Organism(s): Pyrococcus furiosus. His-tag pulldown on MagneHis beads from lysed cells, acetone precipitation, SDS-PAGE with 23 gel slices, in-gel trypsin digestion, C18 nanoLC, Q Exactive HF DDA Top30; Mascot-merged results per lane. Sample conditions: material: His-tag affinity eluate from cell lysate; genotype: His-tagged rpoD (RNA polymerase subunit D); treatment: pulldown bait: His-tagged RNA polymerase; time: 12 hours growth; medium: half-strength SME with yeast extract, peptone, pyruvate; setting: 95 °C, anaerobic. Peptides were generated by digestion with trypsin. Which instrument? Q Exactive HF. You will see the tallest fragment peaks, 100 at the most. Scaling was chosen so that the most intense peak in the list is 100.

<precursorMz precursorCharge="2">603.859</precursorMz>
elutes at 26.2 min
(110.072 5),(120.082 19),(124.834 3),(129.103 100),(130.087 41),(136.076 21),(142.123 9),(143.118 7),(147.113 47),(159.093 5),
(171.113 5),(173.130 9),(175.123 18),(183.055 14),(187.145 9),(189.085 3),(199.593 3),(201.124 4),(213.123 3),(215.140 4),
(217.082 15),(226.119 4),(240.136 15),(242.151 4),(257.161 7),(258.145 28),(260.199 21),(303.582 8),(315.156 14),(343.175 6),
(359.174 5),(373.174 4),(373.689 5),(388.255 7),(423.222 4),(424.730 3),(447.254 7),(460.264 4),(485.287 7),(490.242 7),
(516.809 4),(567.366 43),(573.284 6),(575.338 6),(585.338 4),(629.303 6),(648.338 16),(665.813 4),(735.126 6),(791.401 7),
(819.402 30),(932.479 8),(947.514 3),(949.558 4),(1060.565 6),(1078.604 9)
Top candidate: KEDSIKFVLK (prob. 0.99)
PTMs: none
Formula: C56H95N13O16
Explained intensity: 45%
Bonds covered: 7 of 9
From protein: DNA-directed RNA polymerase subunit Rpo3 (rpo3, Q8U0E4)
Measured neutral mass: 1205.703 Da
Order taken from the database: S4-I5, K6-F7
Fragment annotation: immonium F (120.082), y1-H2O (129.103), y1-NH3 (130.087), y1 (147.113), b2-H2O (240.136), b2 (258.145), y2 (260.199), b3 (373.174), b7++ (424.730), b5 (573.284), b8 (947.514), y8 (949.558), y9 (1078.604)